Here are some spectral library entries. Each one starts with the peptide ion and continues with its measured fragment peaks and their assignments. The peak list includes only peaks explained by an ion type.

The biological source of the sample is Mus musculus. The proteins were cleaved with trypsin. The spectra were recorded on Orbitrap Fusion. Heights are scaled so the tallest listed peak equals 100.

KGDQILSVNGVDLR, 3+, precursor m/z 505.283
129.102 [12] <int(GV-CO)>
157.097 [4] <int(GV)>
159.112 [13] <int(SV-CO)>
172.071 [3] <int(NG)>
175.119 [25] <y1>
183.113 [6] <int(LS-H2O)>
186.126 [4] <b2>
187.107 [5] <int(SV)>
201.124 [8] <int(LS)>
214.119 [4] <int(VN)>
244.093 [4] <int(DQ)>
271.138 [4] <int(VNG)>
271.175 [5] <y2-NH3>
288.203 [100] <y2>
301.113 [6] <int(GDQ)>
301.151 [7] <b3>
362.704 [4] <b7-H2O^2>
371.707 [8] <b7^2>
386.199 [5] <y3-NH3>
403.230 [33] <y3>
412.182 [9] <b4-NH3>
414.197 [6] <int(GDQI)>
429.208 [20] <b4>
502.299 [9] <y4>
514.297 [16] <a5>
524.283 [5] <b5-H2O>
525.269 [12] <b5-NH3>
542.293 [56] <b5>
559.319 [39] <y5>
627.382 [6] <a6>
655.375 [20] <b6>
656.338 [19] <y6-NH3>
673.362 [82] <y6>
714.419 [5] <a7>
724.400 [24] <b7-H2O>
742.407 [25] <b7>
755.402 [7] <y7-NH3>
772.429 [11] <y7>
841.467 [9] <b8>
842.440 [22] <y8-NH3>
859.467 [24] <y8>
Assignment confidence: very high, 99%

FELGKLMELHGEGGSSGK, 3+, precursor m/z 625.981
120.081 [98] <Imm-F>
129.102 [74] <y1-H2O>
147.113 [23] <y1>
186.123 [32] <y2-H2O>
249.122 [100] <a2>
277.119 [74] <b2>
390.199 [19] <b3>
408.186 [42] <y9^2>
492.250 [20] <y6>
533.944 [22] <y16^3>
621.289 [22] <y7>
651.310 [33] <y13^2>
678.306 [87] <y8>
684.325 [24] <b12-NH3^2>
715.367 [41] <y14^2>
743.877 [33] <y15^2>
815.366 [57] <y9>
928.454 [24] <y10>
Assignment confidence: very high, 99%

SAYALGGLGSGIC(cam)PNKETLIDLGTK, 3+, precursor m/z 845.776
129.102 [7] <y1-H2O>
131.081 [3] <a2>
136.076 [32] <Imm-Y>
147.113 [9] <y1>
157.133 [5] <int(AL-CO)>
159.077 [12] <b2>
185.128 [4] <int(AL)>
207.113 [16] <int(AY-CO)>
212.103 [4] <int(PN)>
228.135 [6] <int(LGG)>
235.108 [26] <int(AY)>
248.161 [12] <y2>
272.160 [4] <int(LGT)>
287.170 [8] <y3-H2O>
299.171 [4] <int(ALGG)>
304.129 [13] <b3-H2O>
305.182 [24] <y3>
306.145 [7] <int(AYA)>
315.166 [3] <int(GLGS)>
322.140 [85] <b3>
340.198 [4] <int(PNK)>
365.181 [10] <a4>
372.188 [4] <int(NKE)>
375.167 [20] <b4-H2O>
393.177 [50] <b4>
400.256 [4] <y4-H2O>
418.266 [49] <y4>
478.268 [7] <a5>
488.251 [6] <b5-H2O>
506.260 [10] <b5>
515.288 [4] <y5-H2O>
533.294 [32] <y5>
545.270 [4] <b6-H2O>
602.294 [6] <b7-H2O>
620.300 [5] <b7>
646.378 [12] <y6>
664.875 [8] <y12^2>
683.374 [3] <int(PNKETL)>
736.378 [5] <y13-NH3^2>
744.891 [18] <y13^2>
829.941 [10] <y15^2>
830.448 [12] <y15^2 isotope>
860.507 [11] <y8>
864.453 [4] <y16-H2O^2>
873.462 [14] <y16^2>
892.966 [5] <y17-H2O^2>
901.970 [44] <y17^2>
958.514 [13] <y18^2>
978.016 [3] <y19-H2O^2>
987.024 [23] <y19^2>
989.549 [12] <y9>
1006.528 [11] <y20-H2O^2>
1015.534 [100] <y20^2>
1063.069 [4] <y21-H2O^2>
1072.075 [36] <y21^2>
1107.596 [18] <y22^2>
1117.649 [4] <y10>
1189.124 [4] <y23^2>
1310.743 [4] <y12-H2O>
1328.744 [37] <y12>
1488.776 [16] <y13>
Assignment confidence: very high, 99%